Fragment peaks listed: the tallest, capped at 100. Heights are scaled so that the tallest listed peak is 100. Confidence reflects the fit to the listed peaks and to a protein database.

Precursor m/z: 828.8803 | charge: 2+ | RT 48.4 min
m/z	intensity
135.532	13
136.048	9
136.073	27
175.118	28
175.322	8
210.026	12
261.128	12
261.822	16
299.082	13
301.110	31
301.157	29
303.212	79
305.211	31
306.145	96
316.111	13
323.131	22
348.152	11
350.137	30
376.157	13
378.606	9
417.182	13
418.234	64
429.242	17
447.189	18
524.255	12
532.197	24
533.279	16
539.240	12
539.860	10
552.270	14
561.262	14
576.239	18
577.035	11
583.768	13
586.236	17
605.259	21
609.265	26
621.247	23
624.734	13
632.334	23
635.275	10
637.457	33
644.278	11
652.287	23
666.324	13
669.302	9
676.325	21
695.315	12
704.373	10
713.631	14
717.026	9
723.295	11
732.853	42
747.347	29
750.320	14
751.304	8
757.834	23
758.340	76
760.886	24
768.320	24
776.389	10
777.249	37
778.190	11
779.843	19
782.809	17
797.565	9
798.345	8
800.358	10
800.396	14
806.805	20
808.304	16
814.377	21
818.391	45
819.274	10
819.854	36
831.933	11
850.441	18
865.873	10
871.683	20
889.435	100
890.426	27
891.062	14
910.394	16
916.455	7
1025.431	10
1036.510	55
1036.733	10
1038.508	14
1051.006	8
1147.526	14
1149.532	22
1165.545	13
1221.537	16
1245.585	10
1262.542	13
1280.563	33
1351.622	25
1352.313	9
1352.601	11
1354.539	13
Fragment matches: y1 = 175.118; y2 = 303.212; y3 = 418.234; y5 = 632.334; y7 = 818.391; y8 = 889.435; y9 = 1036.510; y10 = 1165.545; y11 = 1280.563; y12 = 1351.622; y13^2 = 757.834; b3 = 306.145; b6 = 621.247; b7 = 768.320; b9 = 910.394; b10 = 1025.431; b13 = 1354.539; y7-H2O = 800.396; y10-H2O = 1147.526; y11-H2O = 1262.542; b7-H2O = 750.320; int. ADE = 316.111; int. EFA = 348.152; Imm-Y = 136.073
Proposed sequence: AAYADEFAADVDDKR [near certain, 99%]
PTMs: none; Chemical formula: C71H105N19O27; Calculated mass: 1655.7427 Da; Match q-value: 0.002; Protein match: Gas vesicle protein C (gvpC, Q02228); Protein's organism: Haloferax mediterranei; Residues whose order the peaks leave open: V11-D12

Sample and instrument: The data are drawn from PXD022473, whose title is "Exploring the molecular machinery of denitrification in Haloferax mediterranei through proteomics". The material is from Haloferax mediterranei ATCC 33500. Recorded for this sample: strain: R-4 (ATCC 33500); material: membrane fraction (detergent micelles); genotype: wild type; treatment: anaerobic with 50 mM nitrate (denitrifying); time: 6 days anaerobic incubation; medium: 20% salt water with 0.5% yeast extract; extract: Triton X-100 solubilised membrane proteins; method: reversed-phase peptide LC, positive ESI QTOF, Auto MS/MS. Protein digestion was performed with trypsin. Tandem mass spectra were obtained by CID.